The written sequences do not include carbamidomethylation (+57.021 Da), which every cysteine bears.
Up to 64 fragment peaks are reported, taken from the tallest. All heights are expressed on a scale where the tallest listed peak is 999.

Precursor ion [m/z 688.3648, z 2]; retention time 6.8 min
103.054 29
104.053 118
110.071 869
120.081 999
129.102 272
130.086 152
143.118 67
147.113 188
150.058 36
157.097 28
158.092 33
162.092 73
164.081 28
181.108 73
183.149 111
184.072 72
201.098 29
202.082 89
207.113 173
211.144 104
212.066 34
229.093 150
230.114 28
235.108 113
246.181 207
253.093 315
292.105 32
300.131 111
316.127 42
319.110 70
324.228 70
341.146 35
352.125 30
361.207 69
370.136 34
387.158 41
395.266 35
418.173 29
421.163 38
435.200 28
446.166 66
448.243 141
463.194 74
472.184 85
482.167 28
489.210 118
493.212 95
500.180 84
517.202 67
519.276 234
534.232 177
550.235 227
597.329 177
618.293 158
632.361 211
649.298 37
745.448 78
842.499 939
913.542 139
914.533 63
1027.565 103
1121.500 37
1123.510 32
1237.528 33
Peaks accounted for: 147.113 = y1 +K; 246.181 = y2 +V; 361.207 = y3 +D; 448.243 = y4 +S; 519.276 = y5 +A; 632.361 = y6 +L; 745.448 = y7 +I; 842.499 = y8 +P; 913.542 = y9 +A; 235.108 = b2 +FS; 463.194 = b4 +NN; 534.232 = b5 +A; 129.102 = y1-H2O; 130.086 = y1-NH3; 446.166 = b4-NH3; 517.202 = b5-NH3; 207.113 = a2; 435.200 = a4; 183.149 = int PI-CO; 184.072 = int SN-H2O; 201.098 = int NN-CO; 202.082 = int SN; 211.144 = int PI; 229.093 = int NN; 300.131 = int NNA; 316.127 = int SNN; 324.228 = int PIL; 395.266 = int APIL; 120.081 = imm. F
Peptide: FSNNAPILASDVK (0.99)
Chemical formula: C61H98N16O20; Theoretical neutral mass: 1374.7143 Da; Error: +0.5 ppm; Bond coverage: 10 of 12; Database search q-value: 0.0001; Measured neutral mass: 1374.715 Da; Order not fixed by the main ion series: F1-S2

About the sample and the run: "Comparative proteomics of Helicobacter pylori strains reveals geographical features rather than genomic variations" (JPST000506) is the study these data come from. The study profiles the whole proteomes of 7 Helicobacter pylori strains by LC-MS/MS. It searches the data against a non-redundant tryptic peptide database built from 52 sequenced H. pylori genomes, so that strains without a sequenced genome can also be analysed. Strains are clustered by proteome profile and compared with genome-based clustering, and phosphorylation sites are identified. The sample: organism: Helicobacter pylori. Digestion enzyme: trypsin.